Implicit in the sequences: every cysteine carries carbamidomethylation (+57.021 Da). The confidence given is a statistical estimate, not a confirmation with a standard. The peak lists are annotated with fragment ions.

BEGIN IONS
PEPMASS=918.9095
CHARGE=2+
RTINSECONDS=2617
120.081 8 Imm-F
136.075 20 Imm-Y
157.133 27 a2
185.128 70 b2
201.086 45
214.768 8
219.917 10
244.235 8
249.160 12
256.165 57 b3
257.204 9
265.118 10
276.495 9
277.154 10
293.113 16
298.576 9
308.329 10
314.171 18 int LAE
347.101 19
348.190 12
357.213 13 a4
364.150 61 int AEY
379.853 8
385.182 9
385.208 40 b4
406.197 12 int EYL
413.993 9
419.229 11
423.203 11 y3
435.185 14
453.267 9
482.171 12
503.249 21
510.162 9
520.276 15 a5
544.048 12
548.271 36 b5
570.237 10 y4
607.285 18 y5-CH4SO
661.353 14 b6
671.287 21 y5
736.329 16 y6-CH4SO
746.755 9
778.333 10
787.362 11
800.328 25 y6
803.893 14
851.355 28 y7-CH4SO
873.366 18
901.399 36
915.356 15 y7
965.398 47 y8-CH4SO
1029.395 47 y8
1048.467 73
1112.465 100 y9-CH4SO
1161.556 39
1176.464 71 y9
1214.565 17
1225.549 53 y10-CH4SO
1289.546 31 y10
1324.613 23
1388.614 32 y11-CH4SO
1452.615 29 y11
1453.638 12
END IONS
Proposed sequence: ALAEYLFNDETM(+15.99)M(+15.99)TR, probability 99%
Modifications: oxidation on M12 and oxidation on M13; Chemical formula: C78H121N19O28S2; Theoretical neutral mass: 1835.8070 Da; Precursor error: -1.4 ppm; Intensity explained: 63%; Bonds covered: 11 of 14; Species: Prevotella intermedia; Order not shown by the fragments: A1-L2, M13-R15

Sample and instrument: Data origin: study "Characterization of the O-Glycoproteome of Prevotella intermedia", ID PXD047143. Taxon: Prevotella intermedia ATCC 25611 = DSM 20706. Experimental condition: strain: ATCC 25611. Peptides were generated by digestion with trypsin. What were the spectra measured on? Orbitrap Fusion Lumos.